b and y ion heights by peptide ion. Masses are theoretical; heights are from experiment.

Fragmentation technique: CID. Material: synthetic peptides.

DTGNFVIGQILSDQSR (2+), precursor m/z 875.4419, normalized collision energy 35
262.151 [149] (y2)
274.103 [25] (b3)
388.146 [157] (b4)
390.210 [890] (y3)
502.262 [246] (y9++)
505.237 [1614] (y4)
535.215 [1103] (b5)
592.269 [5932] (y5)
608.338 [37] (y11++)
634.283 [2218] (b6)
681.872 [74] (y12++)
705.353 [3986] (y6)
738.894 [145] (y13++)
747.367 [2768] (b7)
767.405 [756] (y14++)
804.389 [597] (b8)
817.928 [336] (y15++)
818.437 [2250] (y7)
932.447 [802] (b9)
946.495 [1128] (y8)
1003.517 [9999] (y9)
1045.531 [2071] (b10)
1116.601 [7079] (y10)
1158.615 [3227] (b11)
1215.669 [2632] (y11)
1245.647 [829] (b12)
1360.674 [486] (b13)
1362.738 [544] (y12)
1476.781 [12] (y13)
1488.733 [296] (b14)
1533.802 [12] (y14)
1575.765 [219] (b15)

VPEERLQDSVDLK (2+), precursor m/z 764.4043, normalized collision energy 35
260.197 [3071] (y2)
326.171 [187] (b3)
375.224 [811] (y3)
455.214 [229] (b4)
459.251 [47] (y8++)
474.292 [298] (y4)
484.246 [154] (b8++)
527.762 [446] (b9++)
537.301 [413] (y9++)
561.324 [6303] (y5)
577.296 [132] (b10++)
601.822 [1489] (y10++)
611.315 [644] (b5)
634.810 [3664] (b11++)
666.344 [869] (y11++)
676.351 [826] (y6)
691.352 [530] (b12++)
714.870 [2983] (y12++)
724.399 [727] (b6)
804.410 [209] (y7)
852.457 [1168] (b7)
917.494 [476] (y8)
967.484 [9418] (b8)
1054.516 [585] (b9)
1073.595 [670] (y9)
1153.585 [1490] (b10)
1202.638 [232] (y10)
1268.612 [9999] (b11)
1331.680 [207] (y11)
1381.696 [1876] (b12)
1428.733 [67] (y12)

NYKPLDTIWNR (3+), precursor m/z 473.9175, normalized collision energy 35
136.074 [128] (imm. Y)
175.119 [4812] (y1)
238.124 [2785] (y3++)
252.134 [37] (b4++)
278.114 [2125] (b2)
289.162 [3527] (y2)
294.666 [2030] (y4++)
308.676 [413] (b5++)
345.190 [2029] (y5++)
366.190 [1152] (b6++)
402.704 [871] (y6++)
406.208 [986] (b3)
416.714 [9999] (b7++)
459.246 [6752] (y7++)
473.256 [19] (b8++)
475.241 [2690] (y3)
503.261 [188] (b4)
507.772 [583] (y8++)
566.295 [1429] (b9++)
571.819 [7499] (y9++)
588.325 [2379] (y4)
616.345 [1028] (b5)
623.317 [420] (b10++)
653.351 [712] (y10++)
689.373 [629] (y5)
731.372 [1979] (b6)
804.400 [189] (y6)
832.420 [8451] (b7)
917.484 [32] (y7)
945.504 [1073] (b8)
1014.537 [22] (y8)

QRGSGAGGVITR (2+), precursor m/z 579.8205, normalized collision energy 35
175.119 [1061] (y1)
276.167 [884] (y2)
279.143 [43] (b6++)
285.167 [1396] (b2)
336.165 [79] (b8++)
337.203 [64] (y7++)
342.188 [154] (b3)
385.699 [295] (b9++)
389.251 [1222] (y3)
409.230 [49] (y9++)
429.220 [314] (b4)
437.741 [103] (y10++)
442.241 [161] (b10++)
486.242 [503] (b5)
488.319 [592] (y4)
492.765 [466] (b11++)
515.791 [854] (y11++)
545.341 [1181] (y5)
602.362 [3335] (y6)
614.300 [296] (b7)
671.322 [1084] (b8)
673.399 [1249] (y7)
730.421 [2269] (y8)
770.390 [3381] (b9)
817.453 [1401] (y9)
874.474 [9999] (y10)
883.474 [3086] (b10)
984.522 [2776] (b11)

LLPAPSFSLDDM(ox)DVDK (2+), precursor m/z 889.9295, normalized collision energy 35
262.140 [18] (y2)
324.228 [40] (b3)
361.208 [53] (y3)
395.265 [128] (b4)
476.235 [35] (y4)
483.708 [10] (y8++)
492.318 [25] (b5)
527.224 [14] (y9++)
579.350 [18] (b6)
600.758 [15] (y10++)
623.271 [82] (y5)
644.274 [22] (y11++)
692.800 [1313] (y12++)
726.419 [119] (b7)
728.319 [61] (y13++)
738.297 [144] (y6)
776.845 [9999] (y14++)
813.451 [23] (b8)
833.387 [188] (y15++)
853.324 [261] (y7)
926.535 [62] (b9)
966.408 [83] (y8)
1041.562 [71] (b10)
1053.440 [213] (y9)
1156.589 [82] (b11)
1200.509 [103] (y10)
1287.541 [67] (y11)
1303.624 [10] (b12)
1384.594 [1106] (y12)
1418.651 [27] (b13)
1455.631 [81] (y13)
1517.719 [45] (b14)
1552.684 [250] (y14)
1632.746 [36] (b15)

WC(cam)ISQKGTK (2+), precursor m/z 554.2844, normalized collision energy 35
217.142 [7] (y4++)
248.160 [321] (y2)
281.171 [18] (y5++)
305.182 [981] (y3)
324.687 [47] (y6++)
347.117 [4440] (b2)
381.229 [139] (y7++)
433.277 [672] (y4)
460.201 [1136] (b3)
461.245 [1875] (y8++)
481.232 [442] (b8++)
561.336 [158] (y5)
648.367 [5371] (y6)
675.292 [329] (b5)
761.452 [9999] (y7)
803.387 [403] (b6)
860.408 [275] (b7)
921.482 [1232] (y8)
961.456 [1089] (b8)

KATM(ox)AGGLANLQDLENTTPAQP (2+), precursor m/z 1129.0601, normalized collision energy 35
412.219 [1664] (y4)
448.222 [54] (b4)
513.267 [399] (y5)
519.260 [96] (b5)
576.281 [98] (b6)
614.314 [109] (y6)
633.302 [90] (b7)
644.322 [33] (b13++)
728.357 [288] (y7)
746.387 [605] (b8)
765.385 [87] (b15++)
817.424 [807] (b9)
822.406 [237] (b16++)
857.400 [168] (y8)
872.930 [189] (b17++)
923.454 [975] (b18++)
931.467 [634] (b10)
970.484 [688] (y9)
971.981 [276] (b19++)
1007.499 [1191] (b20++)
1044.551 [1451] (b11)
1071.528 [9999] (b21++)
1085.511 [385] (y10)
1172.609 [940] (b12)
1213.570 [272] (y11)
1287.636 [627] (b13)
1326.654 [368] (y12)
1400.720 [975] (b14)
1440.697 [281] (y13)
1511.734 [256] (y14)
1529.763 [1385] (b15)
1624.818 [33] (y15)
1643.806 [542] (b16)
1681.839 [103] (y16)
1738.861 [117] (y17)
1744.853 [1049] (b17)
1809.898 [163] (y18)
1845.901 [5746] (b18)
1942.954 [14] (b19)
1956.933 [66] (y19)

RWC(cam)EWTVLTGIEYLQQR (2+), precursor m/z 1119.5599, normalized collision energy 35
343.188 [232] (b2)
431.236 [265] (y3)
503.218 [332] (b3)
544.320 [514] (y4)
554.293 [61] (y9++)
566.274 [139] (b8++)
632.261 [3781] (b4)
645.308 [413] (b10++)
660.370 [178] (y11++)
701.850 [153] (b11++)
707.383 [8212] (y5)
766.372 [292] (b12++)
818.340 [1454] (b5)
836.426 [1390] (y6)
847.903 [515] (b13++)
868.454 [150] (y14++)
904.445 [124] (b14++)
919.388 [1533] (b6)
948.470 [179] (y15++)
949.510 [757] (y7)
968.475 [562] (b15++)
1006.532 [3933] (y8)
1018.456 [3003] (b7)
1032.504 [745] (b16++)
1041.509 [292] (y16++)
1107.579 [4057] (y9)
1131.540 [2250] (b8)
1220.663 [3803] (y10)
1232.588 [2235] (b9)
1289.609 [1786] (b10)
1319.732 [2422] (y11)
1402.694 [3205] (b11)
1420.779 [2507] (y12)
1531.736 [9999] (b12)
1606.859 [8700] (y13)
1694.800 [2573] (b13)
1735.901 [1082] (y14)
1807.884 [2973] (b14)
1895.932 [1763] (y15)
1935.942 [1759] (b15)

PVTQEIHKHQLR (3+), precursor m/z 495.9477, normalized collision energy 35
175.119 [201] (y1)
197.128 [523] (b2)
208.634 [58] (y3++)
277.164 [276] (y4++)
288.203 [54] (y2)
298.176 [222] (b3)
341.211 [601] (y5++)
403.214 [241] (b7++)
409.741 [343] (y6++)
416.262 [450] (y3)
426.235 [108] (b4)
466.283 [1162] (y7++)
467.261 [1523] (b8++)
530.804 [321] (y8++)
535.791 [284] (b9++)
553.320 [1581] (y4)
555.277 [722] (b5)
594.833 [417] (y9++)
599.820 [218] (b10++)
645.357 [9999] (y10++)
656.362 [523] (b11++)
668.361 [117] (b6)
681.415 [287] (y5)
694.891 [1637] (y11++)
805.420 [104] (b7)
818.474 [121] (y6)
931.558 [24] (y7)
933.515 [70] (b8)

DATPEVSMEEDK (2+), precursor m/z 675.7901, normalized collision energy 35
262.140 [120] (y2)
288.119 [1570] (b3)
385.172 [30] (b4)
391.182 [165] (y3)
419.187 [45] (y7++)
514.214 [135] (b5)
520.225 [292] (y4)
532.234 [9999] (y9++)
582.758 [3281] (y10++)
613.283 [794] (b6)
618.277 [122] (y11++)
651.265 [342] (y5)
700.315 [151] (b7)
738.297 [1363] (y6)
831.355 [172] (b8)
837.366 [482] (y7)
960.398 [194] (b9)
966.408 [163] (y8)
1063.461 [8031] (y9)
1089.440 [153] (b10)
1164.509 [353] (y10)
1204.467 [88] (b11)
1235.546 [4] (y11)

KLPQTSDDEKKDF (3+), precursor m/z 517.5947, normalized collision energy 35
166.086 [118] (y1)
205.108 [2] (y3++)
234.152 [5] (b4++)
242.186 [461] (b2)
269.155 [96] (y4++)
281.113 [103] (y2)
284.676 [14] (b5++)
328.192 [22] (b6++)
333.676 [665] (y5++)
339.239 [22] (b3)
391.190 [970] (y6++)
409.208 [179] (y3)
443.219 [19] (b8++)
448.703 [103] (y7++)
467.298 [76] (b4)
492.219 [126] (y8++)
507.741 [21] (b9++)
537.303 [223] (y4)
542.743 [147] (y9++)
568.345 [45] (b5)
571.788 [99] (b10++)
606.773 [194] (y10++)
635.836 [207] (b11++)
655.299 [9999] (y11++)
655.377 [9999] (b6)
666.346 [187] (y5)
693.349 [809] (b12++)
711.841 [2270] (y12++)
770.404 [352] (b7)
781.373 [195] (y6)
885.431 [521] (b8)
896.400 [133] (y7)
983.432 [93] (y8)
1014.474 [112] (b9)
1084.479 [250] (y9)
1142.569 [36] (b10)
1212.538 [8] (y10)

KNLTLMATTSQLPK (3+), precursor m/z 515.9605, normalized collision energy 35
147.113 [111] (y1)
179.128 [19] (y3++)
229.142 [205] (b4++)
243.145 [133] (b2)
243.158 [133] (y4++)
244.166 [3894] (y2)
286.674 [182] (y5++)
337.198 [993] (y6++)
351.204 [480] (b6++)
356.229 [74] (b3)
357.250 [1421] (y3)
386.723 [1503] (b7++)
387.721 [1858] (y7++)
423.240 [1296] (y8++)
437.247 [3637] (b8++)
457.277 [544] (b4)
485.308 [1709] (y4)
487.771 [2705] (b9++)
488.760 [1667] (y9++)
531.287 [691] (b10++)
545.302 [1177] (y10++)
570.361 [1428] (b5)
572.340 [3693] (y5)
595.316 [2534] (b11++)
651.858 [9999] (b12++)
652.368 [9999] (y12++)
673.388 [3335] (y6)
700.384 [1285] (b13++)
701.401 [2824] (b6)
709.390 [384] (y13++)
772.439 [1177] (b7)
774.436 [1723] (y7)
845.473 [554] (y8)
873.486 [473] (b8)
974.534 [139] (b9)
1061.566 [17] (b10)
1189.625 [27] (b11)

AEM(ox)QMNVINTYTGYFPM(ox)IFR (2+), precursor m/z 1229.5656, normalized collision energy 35
348.122 [21] (b3)
435.271 [324] (y3)
476.181 [202] (b4)
582.307 [187] (y4)
607.221 [722] (b5)
679.360 [9999] (y5)
706.339 [113] (y11++)
721.264 [808] (b6)
763.361 [1202] (y12++)
820.333 [3325] (b7)
826.428 [9950] (y6)
869.437 [652] (y14++)
926.459 [157] (y15++)
933.417 [3078] (b8)
989.491 [1787] (y7)
991.979 [114] (y16++)
1046.513 [5429] (y8)
1047.460 [3442] (b9)
1056.008 [298] (y17++)
1129.526 [804] (y18++)
1147.560 [6122] (y9)
1148.507 [4851] (b10)
1194.047 [474] (y19++)
1310.624 [4394] (y10)
1311.571 [3747] (b11)
1411.672 [3359] (y11)
1412.618 [2744] (b12)
1469.640 [377] (b13)
1525.714 [7890] (y12)
1632.703 [3247] (b14)
1638.798 [5908] (y13)
1737.867 [1117] (y14)
1779.772 [3901] (b15)
1851.910 [1366] (y15)
1876.824 [87] (b16)
1982.950 [279] (y16)

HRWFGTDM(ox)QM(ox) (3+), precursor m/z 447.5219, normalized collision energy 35
166.053 [4138] (y1)
240.627 [88] (b3++)
294.112 [591] (y2)
294.167 [591] (b2)
314.161 [433] (b4++)
342.672 [217] (b5++)
393.196 [881] (b6++)
441.147 [9252] (y3)
450.709 [506] (b7++)
480.247 [70] (b3)
524.227 [3845] (b8++)
556.174 [1506] (y4)
588.256 [9999] (b9++)
602.250 [95] (y9++)
627.315 [161] (b4)
657.222 [81] (y5)
684.336 [50] (b5)
714.243 [24] (y6)
785.384 [21] (b6)
900.411 [56] (b7)
1047.391 [78] (y8)
1047.447 [78] (b8)
1175.505 [22] (b9)
1203.492 [11] (y9)